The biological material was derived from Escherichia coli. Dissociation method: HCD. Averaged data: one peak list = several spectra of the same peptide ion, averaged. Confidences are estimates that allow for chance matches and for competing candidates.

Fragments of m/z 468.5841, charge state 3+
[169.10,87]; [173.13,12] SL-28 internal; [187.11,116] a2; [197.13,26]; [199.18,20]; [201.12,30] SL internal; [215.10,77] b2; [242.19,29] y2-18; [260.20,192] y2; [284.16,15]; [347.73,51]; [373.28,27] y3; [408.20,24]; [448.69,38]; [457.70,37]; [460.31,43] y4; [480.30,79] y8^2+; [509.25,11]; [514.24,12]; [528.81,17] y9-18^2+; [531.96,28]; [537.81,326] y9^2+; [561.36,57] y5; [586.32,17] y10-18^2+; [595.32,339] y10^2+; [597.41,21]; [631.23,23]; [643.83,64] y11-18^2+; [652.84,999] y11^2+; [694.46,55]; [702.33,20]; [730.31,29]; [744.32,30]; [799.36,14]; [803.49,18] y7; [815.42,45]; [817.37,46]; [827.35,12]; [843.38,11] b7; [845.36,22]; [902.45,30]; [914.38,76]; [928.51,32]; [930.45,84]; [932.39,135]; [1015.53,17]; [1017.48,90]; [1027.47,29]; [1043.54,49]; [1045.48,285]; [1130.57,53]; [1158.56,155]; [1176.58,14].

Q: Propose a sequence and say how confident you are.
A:
- VDDDRELTSLLK (very high, 99%)

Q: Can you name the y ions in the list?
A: y2, y3, y4, y5, y7, y8, y9, y10 and y11.

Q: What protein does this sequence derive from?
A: Transcriptional regulatory protein CpxR (cpxR, P0AE88), residues 7 to 18.

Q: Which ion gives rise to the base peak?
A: The m/z 652.84 peak is y11^2+, meaning the last 11 residues (DDDRELTSLLK), charge 2+.